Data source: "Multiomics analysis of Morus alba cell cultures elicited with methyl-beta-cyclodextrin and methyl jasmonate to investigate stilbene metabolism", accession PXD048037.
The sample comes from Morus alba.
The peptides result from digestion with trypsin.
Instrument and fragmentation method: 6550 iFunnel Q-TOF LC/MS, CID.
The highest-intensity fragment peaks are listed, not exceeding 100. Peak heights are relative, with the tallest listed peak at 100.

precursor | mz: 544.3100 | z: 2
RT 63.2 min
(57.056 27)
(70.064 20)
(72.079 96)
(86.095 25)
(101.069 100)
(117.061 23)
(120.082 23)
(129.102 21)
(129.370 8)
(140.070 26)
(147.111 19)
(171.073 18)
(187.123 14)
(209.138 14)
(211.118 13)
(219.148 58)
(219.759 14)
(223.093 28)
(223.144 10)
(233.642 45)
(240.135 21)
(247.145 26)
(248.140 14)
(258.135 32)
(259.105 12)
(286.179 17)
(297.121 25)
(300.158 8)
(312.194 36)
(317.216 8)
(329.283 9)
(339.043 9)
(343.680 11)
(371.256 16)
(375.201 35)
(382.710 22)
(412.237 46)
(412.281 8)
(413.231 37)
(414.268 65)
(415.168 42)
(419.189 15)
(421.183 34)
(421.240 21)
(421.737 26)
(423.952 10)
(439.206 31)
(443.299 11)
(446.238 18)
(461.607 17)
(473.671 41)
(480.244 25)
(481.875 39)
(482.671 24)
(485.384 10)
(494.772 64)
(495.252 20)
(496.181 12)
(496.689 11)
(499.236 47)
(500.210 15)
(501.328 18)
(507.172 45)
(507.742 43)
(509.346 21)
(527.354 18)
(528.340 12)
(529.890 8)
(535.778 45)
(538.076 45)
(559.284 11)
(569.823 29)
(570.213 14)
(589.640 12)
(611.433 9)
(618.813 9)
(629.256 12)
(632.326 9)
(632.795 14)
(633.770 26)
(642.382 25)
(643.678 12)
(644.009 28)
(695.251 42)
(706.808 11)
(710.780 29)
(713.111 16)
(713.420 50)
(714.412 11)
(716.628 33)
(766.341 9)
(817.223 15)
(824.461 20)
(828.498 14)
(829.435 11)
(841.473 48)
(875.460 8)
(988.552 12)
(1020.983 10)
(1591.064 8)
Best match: VFQADLPGLK, probability 0.99
Calculated mass: 1086.6073 Da
Mass error: -1.7 ppm
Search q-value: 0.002
Neutral mass: 1086.605 Da
Specificity: one end was not made by the enzyme
Residues the ladder does not order: G8-L9
Peak identities: 70.064 -> immonium P, 72.079 -> immonium V, 86.095 -> immonium L/I, 101.069 -> immonium Q, 120.082 -> immonium F, 129.102 -> y_1-H2O, 147.111 -> y_1, 219.148 -> a_2, 247.145 -> b_2, 317.216 -> y_3, 375.201 -> b_3, 412.237 -> y_8-H2O++, 414.268 -> y_4, 421.240 -> y_8++, 446.238 -> b_4, 494.772 -> y_9++, 527.354 -> y_5, 642.382 -> y_6, 713.420 -> y_7, 824.461 -> y_8-NH3, 841.473 -> y_8, 988.552 -> y_9